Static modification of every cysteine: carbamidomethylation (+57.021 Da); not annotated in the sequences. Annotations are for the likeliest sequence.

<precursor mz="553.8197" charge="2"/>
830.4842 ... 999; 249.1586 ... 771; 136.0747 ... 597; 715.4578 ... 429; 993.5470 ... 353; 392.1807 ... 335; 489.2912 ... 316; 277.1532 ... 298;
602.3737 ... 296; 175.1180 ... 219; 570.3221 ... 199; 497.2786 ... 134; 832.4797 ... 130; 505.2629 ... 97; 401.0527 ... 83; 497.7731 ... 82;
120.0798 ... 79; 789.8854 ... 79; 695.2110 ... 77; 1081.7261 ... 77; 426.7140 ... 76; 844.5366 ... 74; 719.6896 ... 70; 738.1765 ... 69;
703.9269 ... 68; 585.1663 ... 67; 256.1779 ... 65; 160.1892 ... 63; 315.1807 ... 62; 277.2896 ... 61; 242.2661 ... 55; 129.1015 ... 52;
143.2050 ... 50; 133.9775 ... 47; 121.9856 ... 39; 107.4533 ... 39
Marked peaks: y1+ at 175.1180, y3+ at 489.2912, y4+ at 602.3737, y5+ at 715.4578, y6+ at 830.4842, y7+ at 993.5470, y7++ at 497.2786, b2+ at 277.1532, b3+ at 392.1807, b4+ at 505.2629, a2+ at 249.1586, int. WK at 315.1807, immonium Y at 136.0747
Putative IDs:
1) LYDLIWKR | 99%
Chemical formula: C54H83N13O12; Error: -3.2 ppm; Bond coverage: 6 of 7; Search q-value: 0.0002; Protein: DNA topoisomerase 1 (topA, A5FIU3); Residues: 351-358; Taxon: Flavobacterium johnsoniae

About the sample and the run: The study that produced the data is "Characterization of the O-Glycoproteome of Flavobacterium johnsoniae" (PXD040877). In terms of species, the sample is from Flavobacterium johnsoniae UW101. Sample details: strain: UW101; material: soluble fraction; extract: SDS-PAGE gel bands, trypsin digest. Proteolysis was carried out with trypsin. MS/MS acquired on Orbitrap Fusion Lumos.